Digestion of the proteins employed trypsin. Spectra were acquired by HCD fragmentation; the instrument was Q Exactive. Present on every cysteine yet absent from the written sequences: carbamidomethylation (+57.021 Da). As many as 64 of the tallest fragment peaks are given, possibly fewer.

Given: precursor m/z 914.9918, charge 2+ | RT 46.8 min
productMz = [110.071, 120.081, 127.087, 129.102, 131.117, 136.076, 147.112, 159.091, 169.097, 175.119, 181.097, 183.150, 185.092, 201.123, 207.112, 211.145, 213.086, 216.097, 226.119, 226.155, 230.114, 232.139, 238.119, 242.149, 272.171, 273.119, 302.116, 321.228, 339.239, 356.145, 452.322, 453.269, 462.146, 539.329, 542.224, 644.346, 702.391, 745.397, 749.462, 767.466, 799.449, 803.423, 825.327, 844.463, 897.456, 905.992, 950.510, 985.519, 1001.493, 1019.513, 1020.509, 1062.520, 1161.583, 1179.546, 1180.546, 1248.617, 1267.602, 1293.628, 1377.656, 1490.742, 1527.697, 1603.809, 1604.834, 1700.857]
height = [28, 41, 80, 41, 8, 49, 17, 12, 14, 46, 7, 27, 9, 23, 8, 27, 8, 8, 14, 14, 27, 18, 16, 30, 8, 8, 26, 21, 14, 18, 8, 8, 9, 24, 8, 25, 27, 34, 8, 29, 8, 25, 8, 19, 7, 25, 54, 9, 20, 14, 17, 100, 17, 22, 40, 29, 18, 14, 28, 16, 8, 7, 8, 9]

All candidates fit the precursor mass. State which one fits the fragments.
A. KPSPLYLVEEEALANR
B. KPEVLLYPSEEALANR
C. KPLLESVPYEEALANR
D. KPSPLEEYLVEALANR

Best fit: C

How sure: firm
Fragment matches: y1 at 175.119, y9 at 1062.520, y10 at 1161.583, y11 at 1248.617, y12 at 1377.656, y13 at 1490.742, y14 at 1603.809, y15 at 1700.857, b2 at 226.155, b3 at 339.239, b4 at 452.322, b7 at 767.466, b3-H2O at 321.228, b7-H2O at 749.462, prec-H2O^2 at 905.992, internal PLLE at 453.269, Y immonium at 136.076